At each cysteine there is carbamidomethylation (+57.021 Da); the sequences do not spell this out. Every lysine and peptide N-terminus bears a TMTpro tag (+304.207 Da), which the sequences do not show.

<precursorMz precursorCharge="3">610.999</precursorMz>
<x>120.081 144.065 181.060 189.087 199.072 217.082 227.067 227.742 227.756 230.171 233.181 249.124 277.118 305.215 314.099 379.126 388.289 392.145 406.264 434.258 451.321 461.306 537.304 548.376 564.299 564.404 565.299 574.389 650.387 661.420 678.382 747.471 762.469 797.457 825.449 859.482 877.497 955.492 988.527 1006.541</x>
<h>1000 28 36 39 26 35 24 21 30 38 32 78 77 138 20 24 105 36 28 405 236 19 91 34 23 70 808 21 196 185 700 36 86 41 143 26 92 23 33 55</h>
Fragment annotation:
y1 451.32
y2 564.40
y3 661.42
y4 762.47
y5 877.50
y6 1006.54
b1 434.26
b2 565.30
b3 678.38
b4 825.45
y5-H2O 859.48
y6-H2O 988.53
a1 406.26
a2 537.30
a3 650.39
a4 797.46
int(TN[Ammonia-loss]-H2O) 181.06
int(DT-CO) 189.09
int(TN[Ammonia-loss]) 199.07
int(DT) 217.08
int(FE-CO) 249.12
int(FE) 277.12
int(DTN[Ammonia-loss]) 314.10
int(FED) 392.15
imm F 120.08
whole tag 305.22
Proposed sequence: EMIFEDTN[Ammonia-loss]LK - leaning
Precursor neutral mass: 1829.975 Da

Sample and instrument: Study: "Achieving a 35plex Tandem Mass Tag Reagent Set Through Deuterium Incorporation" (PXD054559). Source species: Homo sapiens. Sample conditions: material: cells. Proteolysis: trypsin. Fragmentation was done with HCD.